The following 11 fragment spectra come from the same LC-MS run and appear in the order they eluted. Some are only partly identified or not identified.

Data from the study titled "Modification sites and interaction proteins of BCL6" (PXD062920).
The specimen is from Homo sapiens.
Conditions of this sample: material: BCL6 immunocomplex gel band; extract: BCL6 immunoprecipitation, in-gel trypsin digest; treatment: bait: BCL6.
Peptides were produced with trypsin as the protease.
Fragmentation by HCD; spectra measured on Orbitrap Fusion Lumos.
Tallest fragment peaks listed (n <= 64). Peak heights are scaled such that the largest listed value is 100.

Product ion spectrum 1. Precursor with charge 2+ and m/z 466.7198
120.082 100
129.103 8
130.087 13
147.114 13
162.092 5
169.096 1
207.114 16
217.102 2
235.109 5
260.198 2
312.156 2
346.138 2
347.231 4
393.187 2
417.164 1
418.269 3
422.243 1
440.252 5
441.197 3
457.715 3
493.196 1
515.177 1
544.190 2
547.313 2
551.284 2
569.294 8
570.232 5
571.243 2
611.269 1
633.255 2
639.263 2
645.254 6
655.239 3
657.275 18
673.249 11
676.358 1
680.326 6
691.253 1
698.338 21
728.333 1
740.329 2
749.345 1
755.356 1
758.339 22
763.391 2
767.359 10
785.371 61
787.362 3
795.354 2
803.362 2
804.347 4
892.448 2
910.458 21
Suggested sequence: FSEEASLK, carrying a sodium ion in place of a proton (+21.982 Da) at an undetermined site - fairly confident
Labelled peaks:
ion	m/z
imm. F	120.082
y7	785.371
y6	698.338
a2	207.114
y1-NH3	130.087
y1	147.114
b6	673.249
y7-H2O	767.359
y5	569.294
y1-H2O	129.103
a6	645.254
y6-H2O	680.326
b2	235.109
y3	347.231
y4	418.269
precursor-H2O(2+)	457.715
b6-H2O	655.239
y2	260.198
y5-H2O	551.284
y7(2+)	393.187
b4	515.177

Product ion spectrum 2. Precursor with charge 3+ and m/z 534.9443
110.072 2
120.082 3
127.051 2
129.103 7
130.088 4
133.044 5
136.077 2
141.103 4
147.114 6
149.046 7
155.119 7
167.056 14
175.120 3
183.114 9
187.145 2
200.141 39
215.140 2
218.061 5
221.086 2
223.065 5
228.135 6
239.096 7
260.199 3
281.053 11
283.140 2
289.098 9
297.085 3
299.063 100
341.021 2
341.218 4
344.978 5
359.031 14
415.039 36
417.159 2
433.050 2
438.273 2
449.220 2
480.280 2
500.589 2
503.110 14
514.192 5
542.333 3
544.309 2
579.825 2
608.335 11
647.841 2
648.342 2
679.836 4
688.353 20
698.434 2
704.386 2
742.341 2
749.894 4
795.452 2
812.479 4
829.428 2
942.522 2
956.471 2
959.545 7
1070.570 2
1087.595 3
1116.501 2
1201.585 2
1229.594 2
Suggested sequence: NIC(+57.02)GAQFNRPANLK - confident
Backbone bonds with an ion: 11 of 13
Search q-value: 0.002
Stretches of unproven order: N1-I2, P10-A11
Labelled peaks:
ion	m/z
a2	200.141
y12(2+)	688.353
y11(2+)	608.335
int. C(+57.02)GA	289.098
y1-H2O	129.103
y8	959.545
y1	147.114
b2	228.135
imm. C(cam)	133.044
y7	812.479
y12-NH3(2+)	679.836
y1-NH3	130.088
y2	260.199
y9	1087.595
imm. F	120.082
y5	542.333
y10(2+)	579.825
y9-NH3	1070.570
y8-NH3	942.522
y9(2+)	544.309
int. PAN	283.140
y8(2+)	480.280
int. C(+57.02)GAQ	417.159
y6	698.434
b11	1229.594
y7-NH3	795.452

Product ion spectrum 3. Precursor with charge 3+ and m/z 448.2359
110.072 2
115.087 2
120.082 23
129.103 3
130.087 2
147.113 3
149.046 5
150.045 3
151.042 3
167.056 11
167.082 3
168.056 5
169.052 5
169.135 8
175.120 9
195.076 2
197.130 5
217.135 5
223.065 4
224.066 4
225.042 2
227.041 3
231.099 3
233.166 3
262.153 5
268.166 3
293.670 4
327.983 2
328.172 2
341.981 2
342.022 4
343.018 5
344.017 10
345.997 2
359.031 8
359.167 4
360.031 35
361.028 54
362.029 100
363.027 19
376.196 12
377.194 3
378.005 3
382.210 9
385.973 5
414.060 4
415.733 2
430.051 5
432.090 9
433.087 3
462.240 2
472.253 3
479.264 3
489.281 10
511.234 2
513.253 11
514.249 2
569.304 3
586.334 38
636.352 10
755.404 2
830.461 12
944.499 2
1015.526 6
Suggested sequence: MPVANPFPKE(+57.02)R - doubtful; or MPVANPFPK(+57.02)ER - doubtful
Labelled peaks, assuming the first:
ion	m/z
y4	586.334
imm. F	120.082
y6	830.461
b5	513.253
y3	489.281
y1	175.120
int. PVAN	382.210
y8	1015.526
y4(2+)	293.670
int. PVA	268.166
y4-NH3	569.304
int. PVANP	479.264
y3-NH3	472.253
y7	944.499
b3	328.172
y6(2+)	415.733

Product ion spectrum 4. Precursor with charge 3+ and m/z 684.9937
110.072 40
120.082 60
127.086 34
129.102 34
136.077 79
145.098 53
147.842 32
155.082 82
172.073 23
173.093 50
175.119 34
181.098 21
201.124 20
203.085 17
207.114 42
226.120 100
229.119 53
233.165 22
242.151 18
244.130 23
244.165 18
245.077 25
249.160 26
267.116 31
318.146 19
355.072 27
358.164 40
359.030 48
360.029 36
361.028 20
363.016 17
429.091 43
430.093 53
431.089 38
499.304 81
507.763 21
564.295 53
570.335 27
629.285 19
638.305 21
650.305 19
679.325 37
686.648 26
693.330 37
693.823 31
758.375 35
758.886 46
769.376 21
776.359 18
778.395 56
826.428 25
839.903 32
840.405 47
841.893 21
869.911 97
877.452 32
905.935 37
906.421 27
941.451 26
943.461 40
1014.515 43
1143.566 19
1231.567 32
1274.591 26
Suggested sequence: ATAMYLQMEHVVDTC(+57.02)RK - confident
Backbone bonds with an ion: 11 of 16
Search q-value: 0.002
Stretches of unproven order: A1-T2, L6-Q7, T14-K17
Labelled peaks:
ion	m/z
b3-H2O	226.120
b2-H2O	155.082
imm. Y	136.077
y6	778.395
a2	145.098
y4	564.295
b2	173.093
y13(2+) iso1	840.405
y8	1014.515
imm. H	110.072
y11-NH3(2+)	693.330
y5	679.325
y12(2+)	758.375
y1-H2O	129.102
y13(2+)	839.903
y7	877.452
y10	1274.591
b3	244.130
b11(2+)	638.305
y8(2+)	507.763
b11-H2O(2+)	629.285
y9	1143.566

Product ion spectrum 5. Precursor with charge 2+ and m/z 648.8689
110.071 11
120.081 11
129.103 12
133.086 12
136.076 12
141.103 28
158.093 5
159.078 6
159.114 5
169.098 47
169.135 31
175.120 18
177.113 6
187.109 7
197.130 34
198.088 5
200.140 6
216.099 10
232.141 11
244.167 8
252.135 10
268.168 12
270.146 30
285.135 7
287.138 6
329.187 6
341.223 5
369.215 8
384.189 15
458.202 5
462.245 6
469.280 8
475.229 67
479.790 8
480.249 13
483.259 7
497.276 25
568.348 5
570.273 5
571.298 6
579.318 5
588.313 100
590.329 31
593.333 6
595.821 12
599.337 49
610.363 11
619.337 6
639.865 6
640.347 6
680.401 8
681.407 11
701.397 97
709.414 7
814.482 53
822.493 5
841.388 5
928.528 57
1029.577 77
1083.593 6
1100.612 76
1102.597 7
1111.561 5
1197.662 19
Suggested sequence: VPATNLILGE(+57.02)GR - leaning
Labelled peaks:
ion	m/z
y5	588.313
y6	701.397
y9	1029.577
y10	1100.612
y4	475.229
y8	928.528
y7	814.482
y11(2+)	599.337
int. PA	169.098
b2	197.130
a2	169.135
y11-H2O(2+)	590.329
int. PAT	270.146
int. PA-CO	141.103
int. PATNL	497.276
y11	1197.662
y1	175.120
int. PATN	384.189
b3	268.168
y2	232.141
int. PATNLI	610.363
int. PAT-H2O	252.135
int. TN	216.099
b4	369.215
b5	483.259
int. ATN	287.138
precursor-H2O(2+)	639.865
y10-NH3	1083.593
a4	341.223
b6-NH3	579.318
y1-NH3	158.093
int. TN-H2O	198.088
y4-NH3	458.202

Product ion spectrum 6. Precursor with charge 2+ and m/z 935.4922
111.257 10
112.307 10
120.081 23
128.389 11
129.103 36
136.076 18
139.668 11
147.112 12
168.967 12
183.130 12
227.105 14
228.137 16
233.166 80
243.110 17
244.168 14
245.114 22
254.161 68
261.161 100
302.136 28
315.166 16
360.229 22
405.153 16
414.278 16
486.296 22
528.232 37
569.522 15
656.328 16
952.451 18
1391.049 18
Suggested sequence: FIVLNSLNQNAKPEGPE - fairly confident
Backbone bonds with an ion: 6 of 16
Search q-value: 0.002
Stretches of unproven order: F1-I2, L4-A11, P13-E14, P16-E17
Labelled peaks:
ion	m/z
b2	261.161
a2	233.166
y5	528.232
y3	302.136
imm. F	120.081
b3	360.229
y2	245.114
int. NQ	243.110
y6	656.328
int. LNS	315.166
int. LN	228.137
y2-H2O	227.105

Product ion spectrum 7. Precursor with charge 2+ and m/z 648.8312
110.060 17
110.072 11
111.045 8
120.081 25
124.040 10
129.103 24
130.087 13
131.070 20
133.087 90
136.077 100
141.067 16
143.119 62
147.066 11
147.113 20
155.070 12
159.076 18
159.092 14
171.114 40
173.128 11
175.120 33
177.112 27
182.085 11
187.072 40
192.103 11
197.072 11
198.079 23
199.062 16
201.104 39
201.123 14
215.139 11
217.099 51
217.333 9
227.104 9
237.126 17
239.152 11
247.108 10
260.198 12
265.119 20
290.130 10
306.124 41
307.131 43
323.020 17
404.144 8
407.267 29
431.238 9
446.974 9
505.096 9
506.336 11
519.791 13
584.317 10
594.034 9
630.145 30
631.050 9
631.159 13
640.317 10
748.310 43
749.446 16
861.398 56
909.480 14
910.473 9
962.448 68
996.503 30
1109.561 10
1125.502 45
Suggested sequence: GELSC(+57.02)GWVFLK at M+1 - confident
Backbone bonds with an ion: 6 of 10
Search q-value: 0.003
Stretches of unproven order: G1-E2, S4-W7
Labelled peaks:
ion	m/z
b2	187.072
y8	996.503
y3	407.267
imm. F	120.081
y1-H2O	129.103
y1	147.113
a2	159.076
imm. W	159.092
y1-NH3	130.087
y2	260.198
y4	506.336

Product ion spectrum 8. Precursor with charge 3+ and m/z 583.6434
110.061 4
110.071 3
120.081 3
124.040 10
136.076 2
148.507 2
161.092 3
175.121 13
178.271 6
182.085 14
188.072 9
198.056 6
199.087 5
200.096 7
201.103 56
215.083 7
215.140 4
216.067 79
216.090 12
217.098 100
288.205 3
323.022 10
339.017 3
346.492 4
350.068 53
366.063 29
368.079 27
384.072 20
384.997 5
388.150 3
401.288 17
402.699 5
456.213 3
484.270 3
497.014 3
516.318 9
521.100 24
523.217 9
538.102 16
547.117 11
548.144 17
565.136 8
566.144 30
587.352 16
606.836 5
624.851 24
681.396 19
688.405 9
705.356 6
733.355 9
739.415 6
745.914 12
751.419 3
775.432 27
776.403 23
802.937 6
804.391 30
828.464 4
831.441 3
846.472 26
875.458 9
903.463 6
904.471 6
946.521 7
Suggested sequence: none found

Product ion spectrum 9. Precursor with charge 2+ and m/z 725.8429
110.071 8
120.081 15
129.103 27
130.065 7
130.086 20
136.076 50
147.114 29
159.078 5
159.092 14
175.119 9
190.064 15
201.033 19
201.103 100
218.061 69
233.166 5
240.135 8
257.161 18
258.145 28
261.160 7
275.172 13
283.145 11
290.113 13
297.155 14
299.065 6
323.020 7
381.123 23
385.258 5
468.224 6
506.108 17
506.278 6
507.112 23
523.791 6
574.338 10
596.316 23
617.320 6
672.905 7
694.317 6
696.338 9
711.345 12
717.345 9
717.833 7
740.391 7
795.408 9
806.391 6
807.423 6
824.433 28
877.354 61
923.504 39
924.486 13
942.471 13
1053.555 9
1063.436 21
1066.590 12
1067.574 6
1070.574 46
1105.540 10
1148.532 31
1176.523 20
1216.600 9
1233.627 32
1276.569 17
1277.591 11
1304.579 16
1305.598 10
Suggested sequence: GC(+57.02)YFVLDWLQK plus a sodium ion in place of a proton (+21.982 Da), site not determined - fairly confident
Labelled peaks:
ion	m/z
b2	218.061
b7	877.354
imm. Y	136.076
y8	1070.574
y7	923.504
y9	1233.627
a9	1148.532
y1	147.114
y6	824.433
y2-NH3	258.145
y1-H2O	129.103
b3	381.123
b8	1063.436
y1-NH3	130.086
b9	1176.523
y2-H2O	257.161
b10	1304.579
imm. F	120.081
a2	190.064
imm. W	159.092
y2	275.172
y5	711.345
y4	574.338
y8-NH3	1053.555
y9-NH3	1216.600
y9(2+)	617.320
y5-NH3	694.317

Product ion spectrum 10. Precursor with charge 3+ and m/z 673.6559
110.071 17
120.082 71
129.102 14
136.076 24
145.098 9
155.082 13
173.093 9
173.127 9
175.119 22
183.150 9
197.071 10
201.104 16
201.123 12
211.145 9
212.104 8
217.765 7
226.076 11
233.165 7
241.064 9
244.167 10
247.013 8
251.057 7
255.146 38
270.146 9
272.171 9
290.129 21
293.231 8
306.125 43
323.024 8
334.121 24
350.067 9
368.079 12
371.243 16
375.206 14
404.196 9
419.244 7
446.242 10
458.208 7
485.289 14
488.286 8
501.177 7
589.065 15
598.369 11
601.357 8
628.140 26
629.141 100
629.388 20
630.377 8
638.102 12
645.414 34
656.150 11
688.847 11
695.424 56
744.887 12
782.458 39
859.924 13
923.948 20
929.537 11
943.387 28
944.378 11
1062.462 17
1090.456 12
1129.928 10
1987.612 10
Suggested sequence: ATENDIYNFFSPLNPVR with a sodium ion in place of a proton (+21.982 Da) (unlocalised) - fairly confident
Labelled peaks:
ion	m/z
imm. F	120.082
y6	695.424
y7	782.458
b8	943.387
imm. Y	136.076
y1	175.119
y15(2+)	923.948
a9	1062.462
y3	371.243
y4	485.289
b2-H2O	155.082
b9	1090.456
y5	598.369
y8	929.537
b2	173.093
a2	145.098

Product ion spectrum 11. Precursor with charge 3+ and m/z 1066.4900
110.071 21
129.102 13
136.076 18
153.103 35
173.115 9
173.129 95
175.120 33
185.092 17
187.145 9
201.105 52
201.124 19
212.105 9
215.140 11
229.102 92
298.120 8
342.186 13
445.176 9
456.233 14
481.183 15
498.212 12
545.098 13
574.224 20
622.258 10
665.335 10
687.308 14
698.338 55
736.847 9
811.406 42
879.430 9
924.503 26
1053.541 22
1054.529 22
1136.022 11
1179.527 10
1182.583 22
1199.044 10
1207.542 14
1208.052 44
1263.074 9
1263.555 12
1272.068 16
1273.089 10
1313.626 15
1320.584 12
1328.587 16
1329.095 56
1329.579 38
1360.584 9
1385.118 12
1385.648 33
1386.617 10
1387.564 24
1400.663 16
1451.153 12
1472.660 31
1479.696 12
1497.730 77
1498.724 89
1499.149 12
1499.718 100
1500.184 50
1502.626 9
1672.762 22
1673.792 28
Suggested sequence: TVPMINQGSYSENSGIPSMEELISIYC(+57.02)R with a sodium ion in place of a proton (+21.982 Da); the site is not settled - fairly confident
Labelled peaks:
ion	m/z
y12 iso2	1499.718
a2	173.129
y12 iso1	1498.724
y12	1497.730
y5	698.338
y6	811.406
b12	1329.579
y1	175.120
y7	924.503
y8	1053.541
y9	1182.583
b2	201.124
imm. Y	136.076
y11	1400.663
y23(2+)	1328.587
y10	1313.626
y3-NH3	481.183
int. PSMEEL	687.308
y21(2+)	1207.542
int. PMI	342.186
y3	498.212
y26(2+)	1499.149
y24(2+)	1385.118
y12-H2O	1479.696
y21-NH3(2+)	1199.044
y22-NH3(2+)	1263.074
int. PSME	445.176